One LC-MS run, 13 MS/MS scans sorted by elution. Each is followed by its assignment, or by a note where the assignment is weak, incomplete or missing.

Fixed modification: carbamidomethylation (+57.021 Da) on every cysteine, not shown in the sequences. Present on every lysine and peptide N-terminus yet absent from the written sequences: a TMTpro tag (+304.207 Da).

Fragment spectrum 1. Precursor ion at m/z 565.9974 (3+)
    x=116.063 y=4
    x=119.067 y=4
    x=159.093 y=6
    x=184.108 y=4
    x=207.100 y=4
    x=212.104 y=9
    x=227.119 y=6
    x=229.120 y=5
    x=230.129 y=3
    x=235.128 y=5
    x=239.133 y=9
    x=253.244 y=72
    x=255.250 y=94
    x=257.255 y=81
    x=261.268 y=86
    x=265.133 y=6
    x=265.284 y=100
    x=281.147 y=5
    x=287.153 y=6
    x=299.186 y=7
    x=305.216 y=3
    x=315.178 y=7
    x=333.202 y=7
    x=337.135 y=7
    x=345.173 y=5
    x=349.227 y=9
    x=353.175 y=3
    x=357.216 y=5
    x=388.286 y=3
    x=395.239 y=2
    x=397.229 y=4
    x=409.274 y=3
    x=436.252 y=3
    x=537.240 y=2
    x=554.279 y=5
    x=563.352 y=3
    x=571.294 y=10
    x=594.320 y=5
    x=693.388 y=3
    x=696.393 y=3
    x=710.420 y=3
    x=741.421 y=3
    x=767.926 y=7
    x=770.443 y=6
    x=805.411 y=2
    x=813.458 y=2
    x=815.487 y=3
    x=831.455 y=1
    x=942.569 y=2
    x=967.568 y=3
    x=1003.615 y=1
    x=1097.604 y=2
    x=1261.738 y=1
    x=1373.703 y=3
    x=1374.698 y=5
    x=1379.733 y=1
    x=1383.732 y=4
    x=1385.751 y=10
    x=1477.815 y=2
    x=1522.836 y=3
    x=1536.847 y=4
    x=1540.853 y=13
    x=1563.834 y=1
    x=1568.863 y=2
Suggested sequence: MGTVKPNANR (tentative)
Peak assignments:
tag ion	305.22
b1	436.25
b5 2+	563.35
y5	571.29
b3	594.32
b4	693.39

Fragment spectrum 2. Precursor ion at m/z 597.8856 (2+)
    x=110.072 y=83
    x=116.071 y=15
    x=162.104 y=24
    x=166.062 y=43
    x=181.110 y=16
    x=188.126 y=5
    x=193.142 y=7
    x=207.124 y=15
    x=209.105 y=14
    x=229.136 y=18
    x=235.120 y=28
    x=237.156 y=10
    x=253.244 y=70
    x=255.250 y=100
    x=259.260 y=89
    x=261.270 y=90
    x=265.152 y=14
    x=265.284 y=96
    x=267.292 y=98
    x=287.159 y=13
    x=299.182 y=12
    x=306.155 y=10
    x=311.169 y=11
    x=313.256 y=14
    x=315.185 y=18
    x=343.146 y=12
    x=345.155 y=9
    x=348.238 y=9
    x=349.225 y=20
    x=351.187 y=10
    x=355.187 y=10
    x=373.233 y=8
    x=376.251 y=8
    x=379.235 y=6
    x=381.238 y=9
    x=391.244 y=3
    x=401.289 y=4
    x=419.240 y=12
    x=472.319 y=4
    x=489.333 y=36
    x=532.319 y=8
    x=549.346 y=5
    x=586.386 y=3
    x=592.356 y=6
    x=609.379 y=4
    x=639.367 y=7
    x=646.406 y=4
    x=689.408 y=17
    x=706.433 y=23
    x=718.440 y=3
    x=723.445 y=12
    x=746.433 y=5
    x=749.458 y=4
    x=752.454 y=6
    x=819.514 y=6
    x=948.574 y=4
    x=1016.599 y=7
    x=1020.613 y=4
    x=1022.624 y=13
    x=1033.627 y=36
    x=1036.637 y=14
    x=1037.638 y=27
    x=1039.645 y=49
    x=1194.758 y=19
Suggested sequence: ALPHAILR (fair)
Peak assignments:
immonium H	110.07
b1	376.25
y3	401.29
y4	472.32
b2	489.33
b3	586.39
y5-NH3	592.36
y5	609.38
y6-NH3	689.41
y6	706.43
b4	723.45
y7	819.51
precursor	1194.76

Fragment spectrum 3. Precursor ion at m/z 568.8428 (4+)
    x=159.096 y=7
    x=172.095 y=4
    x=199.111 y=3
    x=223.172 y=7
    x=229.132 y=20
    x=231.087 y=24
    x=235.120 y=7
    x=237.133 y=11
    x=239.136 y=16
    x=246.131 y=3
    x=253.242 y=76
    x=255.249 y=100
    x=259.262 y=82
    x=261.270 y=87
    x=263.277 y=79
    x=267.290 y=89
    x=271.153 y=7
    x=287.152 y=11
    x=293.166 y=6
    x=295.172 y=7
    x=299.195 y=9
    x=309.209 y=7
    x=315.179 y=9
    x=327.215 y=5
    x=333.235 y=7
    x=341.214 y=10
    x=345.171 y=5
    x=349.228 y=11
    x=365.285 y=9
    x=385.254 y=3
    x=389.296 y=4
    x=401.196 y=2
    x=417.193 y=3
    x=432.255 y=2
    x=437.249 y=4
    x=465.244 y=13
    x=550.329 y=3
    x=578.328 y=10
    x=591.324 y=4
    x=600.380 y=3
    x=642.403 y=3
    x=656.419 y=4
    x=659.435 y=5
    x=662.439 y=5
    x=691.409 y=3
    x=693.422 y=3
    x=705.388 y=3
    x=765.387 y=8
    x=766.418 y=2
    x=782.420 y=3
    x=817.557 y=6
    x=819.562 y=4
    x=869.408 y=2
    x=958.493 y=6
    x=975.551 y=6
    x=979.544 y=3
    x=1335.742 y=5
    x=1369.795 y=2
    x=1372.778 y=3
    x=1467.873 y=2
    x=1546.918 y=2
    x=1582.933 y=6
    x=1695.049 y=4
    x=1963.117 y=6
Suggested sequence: CILPPTRPTDKPLR (tentative)
Peak assignments:
y3	385.25
a1	437.25
b1	465.24
a2	550.33
b2	578.33
b3	691.41
y4	817.56
y10-NH3	1467.87

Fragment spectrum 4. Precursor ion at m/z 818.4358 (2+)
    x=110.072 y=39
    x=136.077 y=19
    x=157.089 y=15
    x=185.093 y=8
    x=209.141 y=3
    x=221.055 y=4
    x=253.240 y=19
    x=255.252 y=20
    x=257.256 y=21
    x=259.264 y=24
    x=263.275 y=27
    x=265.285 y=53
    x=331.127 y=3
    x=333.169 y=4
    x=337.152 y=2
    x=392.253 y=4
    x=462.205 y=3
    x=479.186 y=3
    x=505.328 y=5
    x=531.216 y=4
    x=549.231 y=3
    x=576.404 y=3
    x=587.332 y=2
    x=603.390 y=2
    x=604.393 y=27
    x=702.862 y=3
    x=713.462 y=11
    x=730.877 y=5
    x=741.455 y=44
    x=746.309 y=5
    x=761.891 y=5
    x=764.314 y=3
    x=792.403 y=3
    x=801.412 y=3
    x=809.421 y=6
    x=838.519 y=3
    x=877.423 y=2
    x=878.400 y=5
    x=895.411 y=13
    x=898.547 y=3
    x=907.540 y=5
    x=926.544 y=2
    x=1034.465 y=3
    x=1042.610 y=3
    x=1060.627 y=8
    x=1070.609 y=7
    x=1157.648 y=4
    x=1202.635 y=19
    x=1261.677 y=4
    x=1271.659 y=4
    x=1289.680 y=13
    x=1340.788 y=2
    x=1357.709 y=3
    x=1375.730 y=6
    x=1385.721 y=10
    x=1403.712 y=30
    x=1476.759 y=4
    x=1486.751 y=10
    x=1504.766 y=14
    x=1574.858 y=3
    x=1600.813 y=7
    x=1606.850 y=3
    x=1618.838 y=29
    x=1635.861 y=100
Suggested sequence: SIVHPSYNSNTL (firm)
Specificity: one end was not made by the enzyme | Order taken from the database: S6-N8
Peak assignments:
immonium H	110.07
immonium Y	136.08
b1	392.25
internal YNSN	479.19
b2	505.33
internal PSYNS	549.23
a3	576.40
b3	604.39
a4	713.46
b4	741.46
precursor-H2O 2+	809.42
b5	838.52
y8-NH3	878.40
y8	895.41
b6-H2O	907.54
b7-H2O	1070.61
b8	1202.64
a9	1261.68
b9-H2O	1271.66
b9	1289.68
a10	1375.73
b10-H2O	1385.72
b10	1403.71
b11-H2O	1486.75
b11	1504.77
precursor	1635.86

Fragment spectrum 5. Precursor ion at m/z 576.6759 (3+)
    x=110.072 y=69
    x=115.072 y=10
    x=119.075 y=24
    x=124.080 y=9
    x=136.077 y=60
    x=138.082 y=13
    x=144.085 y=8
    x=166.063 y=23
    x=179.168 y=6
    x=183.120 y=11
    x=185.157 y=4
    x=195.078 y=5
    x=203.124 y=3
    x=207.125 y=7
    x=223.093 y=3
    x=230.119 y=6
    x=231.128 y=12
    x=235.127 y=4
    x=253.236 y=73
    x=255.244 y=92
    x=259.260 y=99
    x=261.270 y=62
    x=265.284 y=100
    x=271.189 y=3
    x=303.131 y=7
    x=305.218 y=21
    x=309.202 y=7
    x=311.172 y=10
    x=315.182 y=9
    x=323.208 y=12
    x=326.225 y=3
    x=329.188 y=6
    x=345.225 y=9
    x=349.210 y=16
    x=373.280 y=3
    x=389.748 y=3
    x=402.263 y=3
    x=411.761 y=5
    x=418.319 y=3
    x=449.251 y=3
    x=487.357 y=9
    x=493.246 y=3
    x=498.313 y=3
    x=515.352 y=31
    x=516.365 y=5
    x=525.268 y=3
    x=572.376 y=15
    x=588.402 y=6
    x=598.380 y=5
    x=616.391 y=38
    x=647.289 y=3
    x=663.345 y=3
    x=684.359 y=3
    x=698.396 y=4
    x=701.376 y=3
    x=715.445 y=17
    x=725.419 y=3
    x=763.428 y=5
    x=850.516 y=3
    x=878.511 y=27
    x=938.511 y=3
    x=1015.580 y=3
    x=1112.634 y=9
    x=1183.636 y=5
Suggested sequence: PITPHYVTQVIR (firm)
Specificity: one end was not made by the enzyme | Order taken from the database: T8-R12
Peak assignments:
immonium H	110.07
immonium Y	136.08
b1	402.26
internal ITPH	449.25
a2	487.36
y4-NH3	498.31
b2	515.35
a3	588.40
b3-H2O	598.38
b3	616.39
y6	715.45
b5	850.52
y7	878.51
y8	1015.58
b7	1112.63

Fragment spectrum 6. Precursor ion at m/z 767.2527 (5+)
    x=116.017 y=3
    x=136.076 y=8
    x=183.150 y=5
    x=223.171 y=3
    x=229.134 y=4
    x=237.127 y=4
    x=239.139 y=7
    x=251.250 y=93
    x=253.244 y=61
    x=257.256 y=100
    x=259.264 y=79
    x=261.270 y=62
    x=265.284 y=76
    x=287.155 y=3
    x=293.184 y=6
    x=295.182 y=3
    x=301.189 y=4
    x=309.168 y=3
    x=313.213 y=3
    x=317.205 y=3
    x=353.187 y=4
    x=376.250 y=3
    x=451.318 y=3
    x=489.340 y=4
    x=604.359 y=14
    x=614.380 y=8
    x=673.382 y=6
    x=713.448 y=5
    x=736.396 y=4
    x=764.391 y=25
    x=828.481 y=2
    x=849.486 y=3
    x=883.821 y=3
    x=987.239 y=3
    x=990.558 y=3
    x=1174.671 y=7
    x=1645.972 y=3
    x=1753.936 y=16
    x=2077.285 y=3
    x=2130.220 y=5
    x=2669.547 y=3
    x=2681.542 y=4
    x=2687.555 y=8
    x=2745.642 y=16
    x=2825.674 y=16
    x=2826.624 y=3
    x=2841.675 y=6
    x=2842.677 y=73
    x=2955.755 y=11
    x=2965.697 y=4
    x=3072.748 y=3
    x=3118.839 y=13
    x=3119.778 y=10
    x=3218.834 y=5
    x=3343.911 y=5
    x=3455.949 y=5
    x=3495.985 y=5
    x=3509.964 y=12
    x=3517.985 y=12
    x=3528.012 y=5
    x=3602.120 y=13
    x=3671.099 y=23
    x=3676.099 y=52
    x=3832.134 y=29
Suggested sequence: ALDCILPPTRPTDKPLRLPLQDVYK (firm)
Specificity: one end was not made by the enzyme | Order taken from the database: P8-K14, P15-Q21
Peak assignments:
immonium Y	136.08
b1	376.25
y1	451.32
b2	489.34
b3	604.36
y2	614.38
y3	713.45
a4	736.40
b4	764.39
y4	828.48
b6	990.56
y11	1645.97
y18	2745.64
y19-NH3	2825.67
y19	2842.68
y20	2955.76
b22	3119.78
b23	3218.83
y23	3343.91

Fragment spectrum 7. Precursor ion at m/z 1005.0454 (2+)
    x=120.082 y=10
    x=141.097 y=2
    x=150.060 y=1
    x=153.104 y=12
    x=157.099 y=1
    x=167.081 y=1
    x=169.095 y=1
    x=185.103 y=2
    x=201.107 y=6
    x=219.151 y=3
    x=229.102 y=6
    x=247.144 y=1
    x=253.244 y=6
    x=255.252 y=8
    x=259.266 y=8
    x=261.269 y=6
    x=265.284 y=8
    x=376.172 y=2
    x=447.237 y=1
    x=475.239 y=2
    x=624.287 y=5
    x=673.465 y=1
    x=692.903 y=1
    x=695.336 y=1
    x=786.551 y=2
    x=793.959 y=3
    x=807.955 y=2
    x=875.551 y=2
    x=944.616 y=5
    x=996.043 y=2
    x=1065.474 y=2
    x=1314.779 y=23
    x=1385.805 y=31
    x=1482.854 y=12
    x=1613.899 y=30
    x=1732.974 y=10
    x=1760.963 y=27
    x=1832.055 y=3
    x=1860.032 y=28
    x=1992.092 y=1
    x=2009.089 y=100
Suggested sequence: RVIISAPSADAPMFVM (fair) / RVILSAPSADAPMFVM (speculative)
Mass alone cannot separate the I and L versions.
Peak assignments under the best match:
immonium F	120.08
y1	150.06
internal AP	169.10
internal PM-CO	201.11
internal FV-CO	219.15
internal PM	229.10
internal FV	247.14
internal PMFV	475.24
y5	624.29
b3	673.47
b4	786.55
b6	944.62
precursor-H2O 2+	996.04
y10	1065.47
b10	1314.78
b11	1385.81
b12	1482.85
b13	1613.90
a14	1732.97
b14	1760.96
b15	1860.03
precursor	2009.09

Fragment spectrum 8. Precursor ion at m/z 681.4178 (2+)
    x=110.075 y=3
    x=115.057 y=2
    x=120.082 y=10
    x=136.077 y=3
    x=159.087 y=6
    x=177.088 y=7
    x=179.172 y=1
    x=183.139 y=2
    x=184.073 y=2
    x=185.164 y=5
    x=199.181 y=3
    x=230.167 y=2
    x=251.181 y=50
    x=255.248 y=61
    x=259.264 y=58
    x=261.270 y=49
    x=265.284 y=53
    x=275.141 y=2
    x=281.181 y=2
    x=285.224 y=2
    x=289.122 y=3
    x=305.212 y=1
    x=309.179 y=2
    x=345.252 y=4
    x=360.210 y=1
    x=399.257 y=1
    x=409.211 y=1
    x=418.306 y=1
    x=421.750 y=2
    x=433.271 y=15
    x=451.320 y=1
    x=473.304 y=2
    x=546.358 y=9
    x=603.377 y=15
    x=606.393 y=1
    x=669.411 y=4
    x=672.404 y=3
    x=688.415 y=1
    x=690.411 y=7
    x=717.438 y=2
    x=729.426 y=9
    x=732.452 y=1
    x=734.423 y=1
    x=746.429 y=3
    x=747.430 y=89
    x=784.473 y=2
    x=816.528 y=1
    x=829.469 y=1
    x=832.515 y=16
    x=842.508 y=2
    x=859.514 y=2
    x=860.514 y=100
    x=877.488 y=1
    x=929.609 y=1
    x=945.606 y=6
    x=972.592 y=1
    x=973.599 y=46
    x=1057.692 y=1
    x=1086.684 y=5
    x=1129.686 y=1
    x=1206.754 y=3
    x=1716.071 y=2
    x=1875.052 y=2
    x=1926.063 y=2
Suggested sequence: QLGSGLLLVTG (firm)
Specificity: one end was not made by the enzyme | Order taken from the database: T10-G11
Peak assignments:
y2	177.09
tag ion	305.21
b1	433.27
b2	546.36
b3	603.38
b4	690.41
b5-H2O	729.43
b5	747.43
a6	832.52
b6-H2O	842.51
b6	860.51
a7	945.61
b7	973.60
b8	1086.68

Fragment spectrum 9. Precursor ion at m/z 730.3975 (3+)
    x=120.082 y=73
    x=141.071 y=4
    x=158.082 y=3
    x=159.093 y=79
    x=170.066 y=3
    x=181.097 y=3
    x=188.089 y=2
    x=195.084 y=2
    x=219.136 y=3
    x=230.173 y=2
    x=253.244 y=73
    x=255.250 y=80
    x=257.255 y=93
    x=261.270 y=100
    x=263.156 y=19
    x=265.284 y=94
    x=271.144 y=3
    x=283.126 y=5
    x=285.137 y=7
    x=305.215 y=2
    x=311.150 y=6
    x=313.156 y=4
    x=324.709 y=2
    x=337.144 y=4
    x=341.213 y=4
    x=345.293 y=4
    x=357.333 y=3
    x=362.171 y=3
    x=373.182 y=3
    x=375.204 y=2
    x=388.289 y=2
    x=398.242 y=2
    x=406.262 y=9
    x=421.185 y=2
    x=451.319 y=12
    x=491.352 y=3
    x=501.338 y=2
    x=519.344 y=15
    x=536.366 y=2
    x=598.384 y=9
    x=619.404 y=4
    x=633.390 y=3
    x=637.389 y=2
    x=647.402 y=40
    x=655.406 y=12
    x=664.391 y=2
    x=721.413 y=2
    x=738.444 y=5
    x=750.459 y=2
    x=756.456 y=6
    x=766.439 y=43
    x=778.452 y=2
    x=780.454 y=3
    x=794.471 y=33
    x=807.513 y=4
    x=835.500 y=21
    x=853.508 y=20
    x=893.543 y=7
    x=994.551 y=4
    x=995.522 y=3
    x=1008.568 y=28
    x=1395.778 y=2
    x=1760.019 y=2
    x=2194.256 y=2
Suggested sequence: none found

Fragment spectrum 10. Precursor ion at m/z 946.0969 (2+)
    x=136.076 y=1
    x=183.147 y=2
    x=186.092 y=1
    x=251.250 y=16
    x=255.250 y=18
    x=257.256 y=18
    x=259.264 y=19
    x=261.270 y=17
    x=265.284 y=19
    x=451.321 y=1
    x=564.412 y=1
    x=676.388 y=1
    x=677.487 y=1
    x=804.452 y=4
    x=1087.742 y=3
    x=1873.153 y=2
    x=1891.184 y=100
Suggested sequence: SGGIGQPLSLLLK (good)
Specificity: one end was not made by the enzyme | Order taken from the database: S1-G5, P7-L10
Peak assignments:
y1	451.32
y2	564.41
b5	676.39
y3	677.49
b6	804.45
y7	1087.74
precursor	1891.18

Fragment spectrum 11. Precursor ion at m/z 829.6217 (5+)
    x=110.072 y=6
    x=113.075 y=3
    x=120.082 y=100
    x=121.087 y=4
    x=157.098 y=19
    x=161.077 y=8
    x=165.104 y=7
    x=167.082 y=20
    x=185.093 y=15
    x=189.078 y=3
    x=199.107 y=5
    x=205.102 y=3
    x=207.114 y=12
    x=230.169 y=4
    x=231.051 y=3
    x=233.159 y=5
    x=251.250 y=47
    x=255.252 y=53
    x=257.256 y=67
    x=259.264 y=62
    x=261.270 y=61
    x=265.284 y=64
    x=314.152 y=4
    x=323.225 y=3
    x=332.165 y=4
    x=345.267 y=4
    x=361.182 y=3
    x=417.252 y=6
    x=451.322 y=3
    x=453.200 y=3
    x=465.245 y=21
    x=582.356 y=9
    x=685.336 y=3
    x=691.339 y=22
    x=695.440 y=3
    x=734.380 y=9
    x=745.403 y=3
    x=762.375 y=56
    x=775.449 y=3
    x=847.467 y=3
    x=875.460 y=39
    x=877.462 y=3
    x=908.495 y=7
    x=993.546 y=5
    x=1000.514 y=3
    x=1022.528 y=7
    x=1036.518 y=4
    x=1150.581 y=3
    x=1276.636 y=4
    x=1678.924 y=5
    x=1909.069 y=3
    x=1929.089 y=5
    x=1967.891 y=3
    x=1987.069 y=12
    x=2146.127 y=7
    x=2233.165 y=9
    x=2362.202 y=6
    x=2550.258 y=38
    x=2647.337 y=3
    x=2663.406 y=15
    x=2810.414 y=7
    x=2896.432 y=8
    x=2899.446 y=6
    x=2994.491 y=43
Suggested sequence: FRCPEALFQPSFLGMESCGIHETTFNSIMK selected as M+1 (speculative)
Peak assignments:
immonium H	110.07
immonium F	120.08
immonium F M+1	121.09
y1	451.32
y2	582.36
y3	695.44
b4-H2O	847.47
precursor 4+	1036.52

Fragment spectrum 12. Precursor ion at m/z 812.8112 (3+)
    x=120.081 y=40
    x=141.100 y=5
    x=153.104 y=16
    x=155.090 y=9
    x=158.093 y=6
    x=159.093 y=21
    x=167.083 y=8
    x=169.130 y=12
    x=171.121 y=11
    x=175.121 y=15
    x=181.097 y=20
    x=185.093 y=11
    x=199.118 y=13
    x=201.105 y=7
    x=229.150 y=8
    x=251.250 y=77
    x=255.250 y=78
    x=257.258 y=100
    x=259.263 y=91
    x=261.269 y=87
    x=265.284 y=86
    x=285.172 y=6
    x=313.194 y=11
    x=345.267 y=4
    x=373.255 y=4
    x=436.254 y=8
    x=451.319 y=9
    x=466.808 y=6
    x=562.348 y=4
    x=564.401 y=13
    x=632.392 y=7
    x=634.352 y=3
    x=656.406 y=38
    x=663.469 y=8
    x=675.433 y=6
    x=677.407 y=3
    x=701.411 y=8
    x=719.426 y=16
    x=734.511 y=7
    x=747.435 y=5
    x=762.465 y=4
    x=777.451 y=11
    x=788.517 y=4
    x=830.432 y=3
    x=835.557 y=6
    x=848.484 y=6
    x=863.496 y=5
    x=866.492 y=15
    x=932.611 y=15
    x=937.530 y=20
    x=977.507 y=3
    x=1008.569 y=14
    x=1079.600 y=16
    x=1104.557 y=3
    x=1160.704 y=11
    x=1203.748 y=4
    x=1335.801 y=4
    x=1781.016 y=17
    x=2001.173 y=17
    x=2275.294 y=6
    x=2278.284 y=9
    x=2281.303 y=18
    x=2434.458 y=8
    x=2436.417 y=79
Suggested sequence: VLDSFAAAPVPMPTAVLK selected as M+1 (firm)
Order taken from the database: V1-D3, P9-V10, P11-M12
Peak assignments:
immonium F	120.08
y1	451.32
y6 2+	466.81
y2	564.40
b3	632.39
y3	663.47
b4-H2O	701.41
b4	719.43
y4	734.51
y5	835.56
b5-H2O	848.48
b5	866.49
y6	932.61
b6	937.53
b7	1008.57
b8	1079.60
y8	1160.70

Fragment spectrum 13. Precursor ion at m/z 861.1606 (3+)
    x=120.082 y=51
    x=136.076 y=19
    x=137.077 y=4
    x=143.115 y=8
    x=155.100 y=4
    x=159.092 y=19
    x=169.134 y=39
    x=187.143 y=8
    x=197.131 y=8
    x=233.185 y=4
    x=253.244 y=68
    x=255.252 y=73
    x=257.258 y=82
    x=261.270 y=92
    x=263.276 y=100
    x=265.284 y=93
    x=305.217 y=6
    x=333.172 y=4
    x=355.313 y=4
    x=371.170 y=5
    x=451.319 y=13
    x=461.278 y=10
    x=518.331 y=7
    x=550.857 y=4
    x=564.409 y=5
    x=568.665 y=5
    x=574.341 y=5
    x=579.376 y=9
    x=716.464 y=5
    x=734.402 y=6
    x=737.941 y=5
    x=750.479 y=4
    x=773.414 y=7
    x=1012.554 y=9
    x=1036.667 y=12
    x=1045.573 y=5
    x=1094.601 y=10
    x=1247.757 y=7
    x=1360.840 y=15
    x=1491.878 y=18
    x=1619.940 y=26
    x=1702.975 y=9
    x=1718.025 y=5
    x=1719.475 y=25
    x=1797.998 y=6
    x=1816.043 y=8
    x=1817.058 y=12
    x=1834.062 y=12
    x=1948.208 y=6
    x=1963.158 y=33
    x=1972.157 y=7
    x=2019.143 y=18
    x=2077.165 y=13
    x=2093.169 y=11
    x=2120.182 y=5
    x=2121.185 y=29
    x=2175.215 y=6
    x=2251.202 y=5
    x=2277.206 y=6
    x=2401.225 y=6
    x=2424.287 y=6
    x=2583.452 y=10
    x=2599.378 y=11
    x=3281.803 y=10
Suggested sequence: DAIKPNLMQTLEGTPVFV (good)
Specificity: one end was not made by the enzyme | Order taken from the database: D1-K4, P5-N6, T10-L11, E12-T14, P15-V18
Peak assignments:
immonium F	120.08
y4	461.28
b4	1036.67
b6	1247.76
b7	1360.84
b8	1491.88
b9	1619.94
b10-H2O	1702.98
b11-H2O	1816.04
b11-NH3	1817.06
b11	1834.06
b14	2121.19

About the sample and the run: Sample organism: Cricetulus griseus. Sample conditions: run type: fraction series; strain: CHO-K1 GS; material: cells; extract: tryptic peptides, high pH reversed-phase fraction; fraction: fraction 4. The protease here was trypsin. Instrument of acquisition: timsTOF Pro.